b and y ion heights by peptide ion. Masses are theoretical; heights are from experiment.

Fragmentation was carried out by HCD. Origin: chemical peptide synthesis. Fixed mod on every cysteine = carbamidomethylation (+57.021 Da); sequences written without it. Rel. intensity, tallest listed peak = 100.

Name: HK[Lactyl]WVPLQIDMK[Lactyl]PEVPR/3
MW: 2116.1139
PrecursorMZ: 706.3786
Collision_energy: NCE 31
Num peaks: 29
175.119 53 y1
186.124 2 y3(2+)
272.172 32 y2
299.171 25 y5(2+)
312.169 19 b4(2+)
338.182 17 b2
360.695 13 b5(2+)
371.240 18 y3
399.229 1 y6(2+)
417.237 2 b6(2+)
481.266 7 b7(2+)
500.283 10 y4
522.263 4 y8(2+)
537.808 1 b8(2+)
578.805 3 y9(2+)
597.336 100 y5
623.330 81 b4
797.437 19 y13(2+)
797.452 19 y6
809.427 1 b12(2+)
833.467 23 b6
928.492 14 y7
961.525 13 b7
1043.519 35 y8
1074.609 2 b8
1156.603 23 y9
1189.636 9 b9
1320.677 5 b10
1520.793 3 b11

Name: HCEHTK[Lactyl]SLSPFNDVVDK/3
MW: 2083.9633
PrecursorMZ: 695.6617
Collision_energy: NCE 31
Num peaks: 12
147.113 65 y1
262.140 57 y2
288.155 11 y5(2+)
361.208 20 y3
467.237 55 y8(2+)
689.346 29 y6
829.923 8 y14(2+)
836.415 20 y7
933.468 100 y8
1020.500 88 y9
1133.584 6 y10
1220.616 15 y11

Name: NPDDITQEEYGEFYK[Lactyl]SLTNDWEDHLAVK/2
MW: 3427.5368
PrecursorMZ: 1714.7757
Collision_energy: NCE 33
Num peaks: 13
147.113 11 y1
317.218 22 y3
430.302 17 y4
442.157 100 b4
555.241 37 b5
567.361 51 y5
656.289 20 b6
913.390 18 b8
997.510 35 y8
1327.628 25 y11
1440.712 16 y12
1527.744 33 y13
1727.860 19 y14

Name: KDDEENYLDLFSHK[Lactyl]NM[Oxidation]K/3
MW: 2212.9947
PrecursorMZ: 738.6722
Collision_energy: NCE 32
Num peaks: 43
147.113 47 y1
244.129 37 b2
294.148 18 y2
359.156 21 b3
366.146 2 b6(2+)
373.187 21 y5(2+)
408.191 25 y3
416.703 33 y6(2+)
447.677 14 b7(2+)
488.199 11 b4
490.237 31 y7(2+)
504.219 6 b8(2+)
546.779 43 y8(2+)
561.733 18 b9(2+)
604.292 23 y9(2+)
608.307 54 y4
617.241 28 b5
660.834 12 y10(2+)
731.284 83 b6
735.325 3 b12(2+)
742.366 24 y11(2+)
745.366 48 y5
803.855 3 b13(2+)
863.909 12 y13(2+)
894.348 85 b7
903.913 8 b14(2+)
928.430 10 y14(2+)
960.934 5 b15(2+)
979.467 43 y7
985.944 9 y15(2+)
1007.432 17 b8
1034.452 7 b16(2+)
1043.457 49 y16(2+)
1092.551 16 y8
1122.459 100 b9
1207.578 46 y9
1235.543 20 b10
1320.662 12 y10
1382.611 11 b11
1469.643 2 b12
1483.725 3 y11
1597.768 1 y12
1606.702 1 b13

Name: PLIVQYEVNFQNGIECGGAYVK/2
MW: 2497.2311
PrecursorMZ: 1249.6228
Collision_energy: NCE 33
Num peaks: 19
147.113 6 y1
211.144 100 b2
246.181 8 y2
324.228 63 b3
409.245 9 y3
423.297 20 b4
551.355 12 b5
594.325 13 y6
714.419 7 b6
754.355 15 y7
843.461 12 b7
883.398 22 y8
942.529 7 b8
1053.503 20 y10
1167.546 16 y11
1295.605 9 y12
1442.673 7 y13
1556.716 12 y14
1784.827 7 y16

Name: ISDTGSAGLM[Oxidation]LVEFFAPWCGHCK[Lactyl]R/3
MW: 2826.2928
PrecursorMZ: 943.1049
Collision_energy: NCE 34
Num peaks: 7
175.119 100 y1
201.123 53 b2
316.150 21 b3
375.235 12 y2
689.310 19 b8
729.346 23 y5
1878.878 18 y14

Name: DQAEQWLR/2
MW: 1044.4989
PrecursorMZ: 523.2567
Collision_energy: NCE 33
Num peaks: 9
175.119 51 y1
244.093 49 b2
288.203 21 y2
315.130 10 b3
366.195 4 y5(2+)
474.282 17 y3
602.341 30 y4
731.383 52 y5
802.421 100 y6

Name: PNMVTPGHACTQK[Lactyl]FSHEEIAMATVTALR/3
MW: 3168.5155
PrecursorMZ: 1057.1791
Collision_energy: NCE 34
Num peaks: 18
175.119 35 y1
212.103 100 b2
288.203 11 y2
343.143 73 b3
442.212 20 b4
543.260 15 b5
660.404 15 y6
721.377 8 y13(2+)
731.441 16 y7
838.427 6 y15(2+)
862.482 16 y8
933.519 37 y9
1046.603 17 y10
1175.645 29 y11
1304.688 28 y12
1441.747 14 y13
1528.779 21 y14
1675.847 13 y15

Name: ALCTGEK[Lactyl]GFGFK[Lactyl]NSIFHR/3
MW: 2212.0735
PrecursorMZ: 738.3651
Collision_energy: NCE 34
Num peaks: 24
175.119 85 y1
185.128 46 b2
312.178 55 y2
330.185 7 y5(2+)
345.159 14 b3
416.697 8 b7(2+)
459.246 83 y3
487.264 6 y7(2+)
560.799 9 y8(2+)
572.330 23 y4
589.309 12 y9(2+)
659.362 40 y5
662.844 7 y10(2+)
691.354 30 y11(2+)
773.405 88 y6
791.412 34 y12(2+)
884.444 23 y14(2+)
934.968 20 y15(2+)
973.521 63 y7
1120.590 28 y8
1177.611 100 y9
1324.680 30 y10
1381.701 84 y11
1581.817 15 y12

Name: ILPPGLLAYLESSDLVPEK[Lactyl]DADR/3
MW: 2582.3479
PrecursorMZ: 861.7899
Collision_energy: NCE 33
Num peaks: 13
175.119 36 y1
227.175 15 b2
290.146 3 y2
361.183 11 y3
451.714 29 y7(2+)
476.210 5 y4
478.302 7 b5
676.326 4 y5
775.508 3 b8
805.369 6 y6
902.421 100 y7
938.571 4 b9
1001.490 11 y8

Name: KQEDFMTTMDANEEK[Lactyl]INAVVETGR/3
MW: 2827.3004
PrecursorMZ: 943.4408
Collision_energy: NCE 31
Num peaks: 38
175.119 21 y1
232.140 13 y2
257.161 1 b2
281.153 3 y5(2+)
333.188 34 y3
386.203 6 b3
423.227 1 y8(2+)
462.231 39 y4
501.230 9 b4
561.299 60 y5
614.255 3 b10(2+)
644.349 5 y11(2+)
648.299 7 b5
660.367 45 y6
706.795 1 b12(2+)
771.316 8 b13(2+)
779.339 20 b6
801.410 1 y14(2+)
845.448 100 y8
880.387 13 b7
924.444 1 y16(2+)
958.532 72 y9
981.435 14 b8
992.437 2 b16(2+)
1112.475 14 b9
1158.648 23 y10
1164.546 1 y20(2+)
1227.502 7 b10
1287.690 11 y11
1298.539 5 b11
1327.602 2 b23(2+)
1412.582 4 b12
1416.733 4 y12
1530.776 2 y13
1541.625 1 b13
1670.667 6 b14
1716.840 2 y15
1870.783 1 b15

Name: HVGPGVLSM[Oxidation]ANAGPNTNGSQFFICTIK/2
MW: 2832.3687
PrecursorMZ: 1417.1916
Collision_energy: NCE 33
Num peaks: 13
147.113 61 y1
889.418 14 b19(2+)
894.450 57 b9
965.487 72 b10
1026.981 12 b21(2+)
1079.530 75 b11
1150.567 100 b12
1207.589 75 b13
1222.091 41 y23(2+)
1237.073 32 b24(2+)
1418.685 32 b15
1519.732 18 b16
1633.775 16 b17